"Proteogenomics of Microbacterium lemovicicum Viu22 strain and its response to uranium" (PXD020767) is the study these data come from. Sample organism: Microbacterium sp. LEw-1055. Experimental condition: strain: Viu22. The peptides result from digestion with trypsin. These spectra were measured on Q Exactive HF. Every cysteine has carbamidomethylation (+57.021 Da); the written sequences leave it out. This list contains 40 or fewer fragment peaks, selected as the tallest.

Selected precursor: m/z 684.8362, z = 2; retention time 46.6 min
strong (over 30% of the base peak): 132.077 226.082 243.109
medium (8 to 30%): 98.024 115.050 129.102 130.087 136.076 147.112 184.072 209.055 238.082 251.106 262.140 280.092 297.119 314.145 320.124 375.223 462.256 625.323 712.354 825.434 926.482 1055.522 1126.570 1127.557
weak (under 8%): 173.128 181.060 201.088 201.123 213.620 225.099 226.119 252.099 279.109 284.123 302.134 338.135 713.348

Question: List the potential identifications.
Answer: NQAETLSYSIDK
P(correct): 0.99

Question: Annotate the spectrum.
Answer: 129.102 = y1-H2O | 130.087 = y1-NH3 | 136.076 = immonium Y | 147.112 = y1 | 173.128 = internal LS-CO | 201.088 = internal AE | 201.123 = internal LS | 225.099 = b2-H2O | 226.082 = b2-NH3 | 243.109 = b2 | 262.140 = y2 | 284.123 = internal AET-H2O | 297.119 = b3-NH3 | 302.134 = internal AET | 314.145 = b3 | 320.124 = internal SYS-H2O | 338.135 = internal SYS | 375.223 = y3 | 462.256 = y4 | 625.323 = y5 | 712.354 = y6 | 825.434 = y7 | 926.482 = y8 | 1055.522 = y9 | 1126.570 = y10

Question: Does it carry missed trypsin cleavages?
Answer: None were missed.